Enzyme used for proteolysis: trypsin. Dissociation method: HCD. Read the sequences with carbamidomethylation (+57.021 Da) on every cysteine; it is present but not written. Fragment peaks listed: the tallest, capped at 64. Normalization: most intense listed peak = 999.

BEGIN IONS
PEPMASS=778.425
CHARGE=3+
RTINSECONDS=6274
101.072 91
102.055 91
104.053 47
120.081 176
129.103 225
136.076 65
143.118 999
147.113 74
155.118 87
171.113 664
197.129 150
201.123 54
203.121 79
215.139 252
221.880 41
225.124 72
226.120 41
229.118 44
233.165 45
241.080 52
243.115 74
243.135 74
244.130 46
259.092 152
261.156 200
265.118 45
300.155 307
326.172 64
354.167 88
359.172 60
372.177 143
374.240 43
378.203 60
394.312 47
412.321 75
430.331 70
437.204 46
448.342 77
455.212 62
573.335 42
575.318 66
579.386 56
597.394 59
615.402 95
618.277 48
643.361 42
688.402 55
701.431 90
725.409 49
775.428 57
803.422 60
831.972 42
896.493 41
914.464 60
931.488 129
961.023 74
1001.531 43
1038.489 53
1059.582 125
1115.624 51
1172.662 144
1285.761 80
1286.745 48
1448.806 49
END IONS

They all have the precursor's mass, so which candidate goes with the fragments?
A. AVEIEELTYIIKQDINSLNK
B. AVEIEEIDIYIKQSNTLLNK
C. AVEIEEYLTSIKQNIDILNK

(A)
Matched b and y ions per candidate: 17 for A, 9 for B and 9 for C.

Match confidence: 0.99
Fragment ions: 101.072: Imm-Q; 102.055: Imm-E; 129.103: y1-H2O; 136.076: Imm-Y; 143.118: a2; 147.113: y1; 171.113: b2; 197.129: LT-H2O internal; 201.123: SL internal; 215.139: LT internal; 225.124: EI-H2O internal; 229.118: VE internal; 241.080: EE-H2O internal; 243.135: EI internal; 244.130: y2-NH3; 259.092: EE internal; 261.156: y2; 265.118: TY internal; 300.155: b3; 354.167: EIE-H2O internal; 372.177: EIE internal; 374.240: y3; 378.203: LTY internal; 575.318: y5; 688.402: y6; 775.428: y13 2+; 803.422: y7; 831.972: y14 2+; 896.493: y15 2+; 914.464: y8-NH3; 931.488: y8; 961.023: y16 2+; 1059.582: y9; 1172.662: y10; 1285.761: y11; 1448.806: y12